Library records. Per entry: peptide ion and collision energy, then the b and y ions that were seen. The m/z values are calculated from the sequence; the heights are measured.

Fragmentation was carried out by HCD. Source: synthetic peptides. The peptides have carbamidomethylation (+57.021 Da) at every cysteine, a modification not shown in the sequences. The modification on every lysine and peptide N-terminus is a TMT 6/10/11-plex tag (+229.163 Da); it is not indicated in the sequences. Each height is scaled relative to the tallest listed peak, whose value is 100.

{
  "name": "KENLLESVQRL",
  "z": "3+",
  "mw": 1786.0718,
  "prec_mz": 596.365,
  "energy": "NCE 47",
  "ms2": [[132.102, 5, "y1"], [288.203, 7, "y2"], [294.218, 11, "b1^2"], [358.739, 36, "b2^2"], [415.760, 100, "b3^2"], [416.262, 43, "y3"], [472.302, 69, "b4^2"], [515.330, 12, "y4"], [528.845, 48, "b5^2"], [587.428, 6, "b1"], [593.366, 67, "b6^2"], [602.362, 30, "y5"], [636.882, 25, "b7^2"], [716.471, 4, "b2"], [731.405, 27, "y6"], [750.445, 7, "b9^2"], [830.514, 11, "b3"], [844.489, 16, "y7"], [943.598, 4, "b4"], [957.573, 5, "y8"], [1071.616, 5, "y9"], [1185.724, 2, "b6"], [1200.658, 5, "y10"]]
}

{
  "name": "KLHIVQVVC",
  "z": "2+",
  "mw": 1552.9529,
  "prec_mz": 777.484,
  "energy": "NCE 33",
  "ms2": [[179.048, 9, "y1"], [278.117, 7, "y2"], [475.831, 33, "b4^2"], [525.365, 40, "b5^2"], [587.428, 5, "b1"], [589.395, 100, "b6^2"], [638.929, 53, "b7^2"], [688.463, 17, "b8^2"], [700.512, 3, "b2"], [837.571, 5, "b3"], [950.655, 4, "b4"], [1049.724, 4, "b5"], [1177.782, 2, "b6"], [1276.851, 1, "b7"]]
}

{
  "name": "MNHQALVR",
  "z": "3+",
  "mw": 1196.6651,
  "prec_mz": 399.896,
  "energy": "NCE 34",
  "ms2": [[175.119, 40, "y1"], [194.139, 2, "y3^2"], [274.187, 16, "y2"], [306.660, 26, "b3^2"], [361.211, 25, "b1"], [362.217, 7, "y6^2"], [370.689, 17, "b4^2"], [387.271, 25, "y3"], [406.208, 8, "b5^2"], [458.309, 72, "y4"], [475.254, 100, "b2"], [586.367, 38, "y5"], [612.313, 25, "b3"], [723.426, 2, "y6"], [837.469, 2, "y7"]]
}

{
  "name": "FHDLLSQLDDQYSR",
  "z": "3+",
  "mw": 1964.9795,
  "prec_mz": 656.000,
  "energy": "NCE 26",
  "ms2": [[175.119, 3, "y1"], [257.652, 2, "b2^2"], [262.151, 6, "y2"], [315.166, 48, "b3^2"], [371.708, 100, "b4^2"], [377.239, 1, "b1"], [425.214, 7, "y3"], [428.250, 48, "b5^2"], [448.709, 4, "y7^2"], [471.766, 25, "b6^2"], [512.738, 3, "y8^2"], [514.298, 4, "b2"], [535.795, 40, "b7^2"], [553.273, 12, "y4"], [556.254, 7, "y9^2"], [592.337, 18, "b8^2"], [612.796, 3, "y10^2"], [629.324, 21, "b3"], [649.851, 10, "b9^2"], [668.300, 18, "y5"], [707.364, 6, "b10^2"], [742.409, 26, "b4"], [771.393, 4, "b11^2"], [783.327, 62, "y6"], [852.925, 2, "b12^2"], [855.493, 21, "b5"], [896.411, 46, "y7"], [942.525, 7, "b6"], [1024.469, 17, "y8"], [1070.583, 3, "b7"], [1111.501, 40, "y9"], [1224.585, 8, "y10"]]
}

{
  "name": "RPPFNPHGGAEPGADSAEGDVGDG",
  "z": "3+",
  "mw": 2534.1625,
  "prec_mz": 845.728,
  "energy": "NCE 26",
  "ms2": [[191.066, 4, "y2"], [248.088, 5, "y3"], [347.156, 9, "y4"], [386.271, 5, "b1"], [421.248, 4, "b5^2"], [462.183, 1, "y5"], [519.205, 5, "y6"], [538.304, 15, "b7^2"], [566.814, 3, "b8^2"], [595.325, 3, "b9^2"], [630.844, 9, "b10^2"], [648.247, 4, "y7"], [695.365, 100, "b11^2"], [719.284, 3, "y8"], [743.891, 3, "b12^2"], [772.402, 7, "b13^2"], [806.316, 3, "y9"], [807.921, 18, "b14^2"], [841.488, 3, "b5"], [865.434, 28, "b15^2"], [908.950, 9, "b16^2"], [944.469, 19, "b17^2"], [1008.990, 24, "b18^2"], [1037.501, 8, "b19^2"], [1095.014, 39, "b20^2"], [1144.548, 5, "b21^2"], [1146.455, 14, "y13"], [1173.059, 3, "b22^2"], [1389.723, 3, "b11"]]
}

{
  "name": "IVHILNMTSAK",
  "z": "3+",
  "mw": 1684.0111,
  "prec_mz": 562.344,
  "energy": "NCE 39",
  "ms2": [[290.194, 82, "b3^2"], [343.254, 16, "b1"], [346.736, 30, "b4^2"], [376.276, 24, "y1"], [403.279, 13, "b5^2"], [442.323, 65, "b2"], [447.313, 26, "y2"], [460.300, 34, "b6^2"], [525.820, 4, "b7^2"], [534.345, 41, "y3"], [579.382, 100, "b3"], [635.393, 42, "y4"], [692.466, 14, "b4"], [766.433, 15, "y5"], [805.550, 6, "b5"], [880.476, 22, "y6"], [919.593, 2, "b6"], [993.560, 6, "y7"]]
}